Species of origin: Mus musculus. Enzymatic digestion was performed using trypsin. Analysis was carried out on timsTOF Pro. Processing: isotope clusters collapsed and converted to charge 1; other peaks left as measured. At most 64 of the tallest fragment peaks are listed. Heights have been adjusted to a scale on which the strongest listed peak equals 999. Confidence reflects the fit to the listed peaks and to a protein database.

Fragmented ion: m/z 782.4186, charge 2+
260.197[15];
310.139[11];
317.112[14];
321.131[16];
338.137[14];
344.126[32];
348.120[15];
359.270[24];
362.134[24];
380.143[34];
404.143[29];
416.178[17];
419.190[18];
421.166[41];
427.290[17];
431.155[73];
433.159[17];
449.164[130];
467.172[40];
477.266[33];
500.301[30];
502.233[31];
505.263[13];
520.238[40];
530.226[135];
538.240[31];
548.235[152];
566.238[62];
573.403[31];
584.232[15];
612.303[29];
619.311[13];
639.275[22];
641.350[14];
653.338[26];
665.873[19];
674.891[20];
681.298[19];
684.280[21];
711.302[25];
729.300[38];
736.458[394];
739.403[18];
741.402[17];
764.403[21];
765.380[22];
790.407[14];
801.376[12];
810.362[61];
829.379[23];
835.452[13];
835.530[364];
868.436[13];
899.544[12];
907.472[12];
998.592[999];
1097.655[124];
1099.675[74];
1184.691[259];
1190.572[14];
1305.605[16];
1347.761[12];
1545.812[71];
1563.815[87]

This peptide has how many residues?
Residues: 12.

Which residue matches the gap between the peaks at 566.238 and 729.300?
That is a gap of 163.062, so it matches tyrosine (Y) (residue mass 163.063).

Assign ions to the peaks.
260.197 is y2, 338.137 is SYS internal, 359.270 is y3, 362.134 is b3-H2O, 380.143 is b3, 427.290 is K(+86.04)VL internal, 449.164 is b4-H2O, 467.172 is b4, 548.235 is b5-H2O, 566.238 is b5, 573.403 is y4, 665.873 is y10-NH3++, 711.302 is b6-H2O, 729.300 is b6, 736.458 is y5, 810.362 is b7-H2O, 835.530 is y6, 998.592 is y7, 1097.655 is y8, 1184.691 is y9, 1347.761 is y10

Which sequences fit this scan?
ESYSVYVYK(+86.04)VLK
Probability: 90%

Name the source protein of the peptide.
Histone H2B type 1-C/E/G (H2bc4, Q6ZWY9), residues 36 to 47 (shared; other genes: 11).

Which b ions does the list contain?
b3, b4, b5 and b6.

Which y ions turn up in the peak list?
y2, y3, y4, y5, y6, y7, y8, y9 and y10.